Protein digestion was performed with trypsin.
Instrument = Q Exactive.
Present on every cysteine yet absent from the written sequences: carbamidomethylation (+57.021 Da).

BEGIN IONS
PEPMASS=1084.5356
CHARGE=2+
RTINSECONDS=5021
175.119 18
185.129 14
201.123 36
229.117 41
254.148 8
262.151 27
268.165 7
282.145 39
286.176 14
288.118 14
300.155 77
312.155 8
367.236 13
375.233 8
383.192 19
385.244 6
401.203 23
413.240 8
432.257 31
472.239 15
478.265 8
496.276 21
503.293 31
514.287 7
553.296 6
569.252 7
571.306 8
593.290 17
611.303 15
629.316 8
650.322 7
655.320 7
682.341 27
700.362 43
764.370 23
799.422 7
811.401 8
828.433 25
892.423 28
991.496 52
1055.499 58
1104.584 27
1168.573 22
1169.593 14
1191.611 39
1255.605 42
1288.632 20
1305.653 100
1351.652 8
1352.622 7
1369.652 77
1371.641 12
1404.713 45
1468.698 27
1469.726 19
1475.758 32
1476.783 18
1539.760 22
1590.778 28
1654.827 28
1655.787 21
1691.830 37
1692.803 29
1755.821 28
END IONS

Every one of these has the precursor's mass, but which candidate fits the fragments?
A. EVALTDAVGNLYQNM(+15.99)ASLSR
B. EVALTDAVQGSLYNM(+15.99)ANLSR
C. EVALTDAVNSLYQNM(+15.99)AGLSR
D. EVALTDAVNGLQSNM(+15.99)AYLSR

It's C: EVALTDAVNSLYQNM(+15.99)AGLSR. Matches among the b and y ions: 14 for A, 14 for B, 23 for C and 15 for D.

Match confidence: confident, 99%
Identified fragments:
* 175.119 = y1+
* 185.129 = AL internal
* 201.123 = a2+
* 229.117 = b2+
* 262.151 = y2+
* 268.165 = ALT-H2O internal
* 282.145 = b3-H2O+
* 286.176 = ALT internal
* 288.118 = TDA internal
* 300.155 = b3+
* 375.233 = y3+
* 385.244 = a4+
* 401.203 = ALTD internal
* 413.240 = b4+
* 432.257 = y4+
* 496.276 = b5-H2O+
* 503.293 = y5+
* 514.287 = b5+
* 611.303 = b6-H2O+
* 629.316 = b6+
* 650.322 = y6+
* 682.341 = b7-H2O+
* 700.362 = b7+
* 764.370 = y7+
* 799.422 = b8+
* 828.433 = y8-CH4SO+
* 892.423 = y8+
* 991.496 = y9-CH4SO+
* 1055.499 = y9+
* 1104.584 = y10-CH4SO+
* 1168.573 = y10+
* 1191.611 = y11-CH4SO+
* 1255.605 = y11+
* 1305.653 = y12-CH4SO+
* 1351.652 = y12-H2O+
* 1352.622 = y12-NH3+
* 1369.652 = y12+
* 1404.713 = b13+
* 1468.698 = y13+
* 1475.758 = y14-CH4SO+
* 1539.760 = y14+
* 1590.778 = y15-CH4SO+
* 1691.830 = y16-CH4SO+
* 1755.821 = y16+